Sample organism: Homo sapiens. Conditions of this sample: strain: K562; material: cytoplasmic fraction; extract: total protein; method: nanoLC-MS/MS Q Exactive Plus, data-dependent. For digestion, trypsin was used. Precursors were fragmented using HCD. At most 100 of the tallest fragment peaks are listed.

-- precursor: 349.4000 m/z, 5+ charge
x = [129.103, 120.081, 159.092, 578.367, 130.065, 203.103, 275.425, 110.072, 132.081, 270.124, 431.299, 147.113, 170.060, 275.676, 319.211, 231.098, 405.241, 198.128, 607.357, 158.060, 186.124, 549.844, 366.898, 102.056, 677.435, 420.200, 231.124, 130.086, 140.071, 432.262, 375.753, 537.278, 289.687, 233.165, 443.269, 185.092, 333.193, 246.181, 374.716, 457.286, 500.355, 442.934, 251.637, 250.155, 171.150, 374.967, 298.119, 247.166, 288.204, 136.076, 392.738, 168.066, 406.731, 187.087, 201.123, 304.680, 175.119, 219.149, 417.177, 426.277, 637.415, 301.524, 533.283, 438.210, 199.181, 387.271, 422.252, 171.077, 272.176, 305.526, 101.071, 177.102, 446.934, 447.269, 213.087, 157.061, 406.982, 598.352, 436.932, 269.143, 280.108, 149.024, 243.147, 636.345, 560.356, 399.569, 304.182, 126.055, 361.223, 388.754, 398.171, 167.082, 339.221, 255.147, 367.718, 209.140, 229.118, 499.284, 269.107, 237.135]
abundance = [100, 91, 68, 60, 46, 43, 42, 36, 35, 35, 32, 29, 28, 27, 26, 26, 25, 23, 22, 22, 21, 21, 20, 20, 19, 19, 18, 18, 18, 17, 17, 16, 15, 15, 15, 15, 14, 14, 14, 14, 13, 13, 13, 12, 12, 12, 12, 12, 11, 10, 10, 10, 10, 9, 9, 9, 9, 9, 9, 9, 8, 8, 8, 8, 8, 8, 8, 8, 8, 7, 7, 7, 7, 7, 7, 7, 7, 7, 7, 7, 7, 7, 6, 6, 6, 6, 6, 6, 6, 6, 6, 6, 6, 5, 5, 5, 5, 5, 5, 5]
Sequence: TEWLDGKHVVFGKVK - highly likely
Monoisotopic mass: 1741.9515 Da
Matched intensity: 48%
Backbone bonds with an ion: 11 of 14
Protein: Peptidyl-prolyl cis-trans isomerase A (PPIA, P62937)
Location: 119-133
Precursor neutral mass: 1741.964 Da
Assigned peaks:
129.10	y1-H2O
120.08	imm. F
159.09	imm. W
578.37	y5
203.10	a2
110.07	imm. H
431.30	y4
147.11	y1
231.10	b2
405.24	y11^3
607.36	y11^2
549.84	y10^2
366.90	y10^3
102.06	imm. E
677.44	y6
130.09	y1-NH3
432.26	int(VFGK)
289.69	y5^2
443.27	y12^3 M+1
333.19	int(FGK)
246.18	y2
457.29	y8^2
442.93	y12^3
417.18	b3
438.21	int(DGKH)
422.25	int(GKHV)
213.09	b2-H2O
598.35	y11-H2O^2
388.75	y7^2
339.22	y6^2